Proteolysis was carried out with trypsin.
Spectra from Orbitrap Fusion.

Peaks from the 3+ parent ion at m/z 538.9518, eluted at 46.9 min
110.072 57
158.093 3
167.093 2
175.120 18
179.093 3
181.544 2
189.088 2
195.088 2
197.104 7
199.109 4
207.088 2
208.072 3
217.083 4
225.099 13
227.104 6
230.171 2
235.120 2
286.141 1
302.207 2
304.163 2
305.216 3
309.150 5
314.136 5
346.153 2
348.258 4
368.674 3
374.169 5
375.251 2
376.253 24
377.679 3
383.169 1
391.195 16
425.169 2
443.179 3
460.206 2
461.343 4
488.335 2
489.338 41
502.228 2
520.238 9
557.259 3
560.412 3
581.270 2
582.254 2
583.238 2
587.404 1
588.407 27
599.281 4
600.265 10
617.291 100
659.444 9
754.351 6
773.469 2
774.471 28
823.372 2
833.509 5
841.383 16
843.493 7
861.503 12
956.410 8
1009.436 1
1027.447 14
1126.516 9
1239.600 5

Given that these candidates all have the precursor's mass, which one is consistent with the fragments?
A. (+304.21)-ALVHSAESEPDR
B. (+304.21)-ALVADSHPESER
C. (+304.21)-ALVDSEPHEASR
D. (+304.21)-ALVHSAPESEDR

(B)

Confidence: secure
Matched peaks:
y5: 617.291
immonium H: 110.072
b2: 489.338
b5: 774.471
b3: 588.407
b1: 376.253
y1: 175.120
y3: 391.195
y7: 841.383
y9: 1027.447
internal SH: 225.099
b6: 861.503
y5-NH3: 600.265
y10: 1126.516
y4: 520.238
b4: 659.444
y8: 956.410
b6-H2O: 843.493
internal SH-CO: 197.104
internal PE: 227.104
y6: 754.351
y5^2+: 309.150
internal PES: 314.136
a6: 833.509
y11: 1239.600
y3-NH3: 374.169
internal PE-CO: 199.109
a1: 348.258
internal ES: 217.083
a2: 461.343
y5-H2O: 599.281
internal PESE: 443.179
y1-NH3: 158.093
intact tag: 305.216
a3: 560.412
y6-H2O^2+: 368.674
y6^2+: 377.679
internal SH-H2O: 207.088
y7-H2O: 823.372
y2: 304.163
y4-H2O: 502.228
internal HP: 235.120
internal ES-CO: 189.088
y9-H2O: 1009.436
internal VAD: 286.141